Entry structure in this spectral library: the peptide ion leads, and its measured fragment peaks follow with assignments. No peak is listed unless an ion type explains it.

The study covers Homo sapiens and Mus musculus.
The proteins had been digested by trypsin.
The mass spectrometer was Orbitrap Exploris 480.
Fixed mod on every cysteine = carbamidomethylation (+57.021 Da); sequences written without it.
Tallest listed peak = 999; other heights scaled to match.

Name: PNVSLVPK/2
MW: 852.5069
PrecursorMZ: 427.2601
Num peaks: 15
129.102 813 y1-H2O
130.086 388 y1-NH3
147.112 716 y1
212.103 493 b2
226.155 232 y2-H2O
244.165 999 y2
311.171 200 b3
380.193 99 b4-H2O
398.204 96 b4
483.292 73 a5
493.281 87 b5-H2O
511.288 69 b5
543.349 45 y5
642.418 58 y6
756.460 91 y7
Est. probability: 0.99

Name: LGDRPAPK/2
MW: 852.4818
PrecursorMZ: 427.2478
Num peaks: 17
129.102 999 y1-H2O
130.086 269 y1-NH3
147.112 416 y1
226.154 114 y2-H2O
244.165 330 y2
305.669 66 b6++
329.157 71 internal GDR
370.706 52 y7++
412.255 44 y4
442.240 93 b4
568.356 70 y5
582.335 471 a6
610.330 713 b6
683.382 67 y6
722.393 83 y7-H2O
723.382 127 y7-NH3
740.404 590 y7
Est. probability: 0.99

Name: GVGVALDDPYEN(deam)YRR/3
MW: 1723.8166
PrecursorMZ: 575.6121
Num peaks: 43
129.102 999 a2
136.075 58 Y immonium
157.097 341 b2
157.133 90 internal AL-CO
175.118 206 y1
185.128 61 internal AL
214.118 204 b3
228.133 95 internal GVA
233.128 78 internal PY-CO
247.644 75 y3++
261.122 43 internal PY
285.191 88 a4
300.155 25 internal ALD
305.158 49 y4++
313.186 18 b4
344.145 26 internal LDD
369.680 12 y5++
390.164 31 internal PYE
415.180 25 internal ALDD
477.257 27 y3-NH3
490.732 37 y7-H2O++
491.227 60 y7-NH3++
494.282 148 y3
499.737 972 y7++
505.192 70 internal DPYE
557.250 128 y8++
591.299 31 y4-H2O
592.284 28 y4-NH3
609.309 62 y4
614.764 46 y9++
671.306 56 y10++
706.825 177 y11++
721.325 25 y5-NH3
738.350 18 y5
784.870 106 y13++
824.355 39 internal PYEN(deam)YR
884.379 27 y6-NH3
901.413 14 y6
980.456 25 y7-H2O
981.444 61 y7-NH3
998.465 41 y7
1096.469 15 y8-NH3
1211.493 24 y9-NH3
Est. probability: 0.99

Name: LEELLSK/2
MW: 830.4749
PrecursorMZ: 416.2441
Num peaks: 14
129.102 999 y1-H2O
130.086 372 y1-NH3
147.112 776 y1
215.139 583 a2
234.144 456 y2
243.133 347 b2
347.229 226 y3
354.166 74 b3-H2O
372.176 224 b3
460.312 125 y4
571.344 74 y5-H2O
589.355 227 y5
700.386 84 y6-H2O
718.398 278 y6
Est. probability: 0.98

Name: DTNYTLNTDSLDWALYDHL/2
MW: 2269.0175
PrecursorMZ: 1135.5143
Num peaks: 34
136.075 720 Y immonium
159.091 495 W immonium
189.087 212 a2
199.071 546 b2-H2O
201.123 358 internal SL
216.098 515 internal TN
217.082 473 b2
228.134 369 internal LN
250.118 304 internal NY-CO
269.160 903 y2
278.114 351 internal NY
313.114 630 b3-H2O
331.125 931 b3
361.154 540 internal TNY-H2O
379.161 228 internal TNY
384.189 360 y3
466.192 278 a4
494.190 397 b4
547.252 774 y4
577.222 415 b5-H2O
578.212 260 b5-NH3
595.233 406 b5
660.334 774 y5
690.307 253 b6-H2O
731.373 561 y6
917.452 744 y7
1032.475 460 y8
1232.597 480 y10
1347.617 625 y11
1448.669 436 y12
1544.705 401 y13-H2O
1562.712 999 y13
1675.800 427 y14
1776.837 475 y15
Est. probability: 0.99